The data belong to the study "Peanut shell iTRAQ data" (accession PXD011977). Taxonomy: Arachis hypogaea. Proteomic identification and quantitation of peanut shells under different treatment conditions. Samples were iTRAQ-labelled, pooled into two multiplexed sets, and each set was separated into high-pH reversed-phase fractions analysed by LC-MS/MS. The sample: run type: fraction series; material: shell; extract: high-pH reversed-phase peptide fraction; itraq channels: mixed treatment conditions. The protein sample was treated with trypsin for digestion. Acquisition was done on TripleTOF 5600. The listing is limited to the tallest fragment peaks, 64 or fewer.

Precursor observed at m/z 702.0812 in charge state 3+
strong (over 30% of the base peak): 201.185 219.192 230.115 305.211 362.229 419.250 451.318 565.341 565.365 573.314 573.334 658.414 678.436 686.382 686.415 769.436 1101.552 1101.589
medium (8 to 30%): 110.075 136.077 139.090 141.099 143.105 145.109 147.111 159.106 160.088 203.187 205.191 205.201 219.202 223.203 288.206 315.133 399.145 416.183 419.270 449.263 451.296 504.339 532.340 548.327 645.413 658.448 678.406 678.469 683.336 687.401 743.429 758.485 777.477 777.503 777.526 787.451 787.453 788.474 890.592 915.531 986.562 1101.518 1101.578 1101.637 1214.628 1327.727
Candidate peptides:
1) (+304.21)-GGPGITQADLLVINK(+304.21), almost certain, 99%
Calculated mass: 2103.2513 Da; Error: -14.0 ppm; Share of listed intensity explained: 40%; Bond coverage: 13 of 14; Precursor neutral mass: 2103.222 Da; Stretches of unproven order: P3-G4
Identified fragments: 451.318: y1 +K(+304.21), 565.365: y2 +N, 678.436: y3 +I, 777.503: y4 +V, 890.592: y5 +L, 362.229: b1 +(+304.21)-G, 419.250: b2 +G, 573.334: b4 +PG, 686.415: b5 +I, 787.453: b6 +T, 915.531: b7 +Q, 986.562: b8 +A, 1101.589: b9 +D, 1327.727: b11 +LL, 548.327: y2-NH3, 658.414: a5, 305.211: tag ion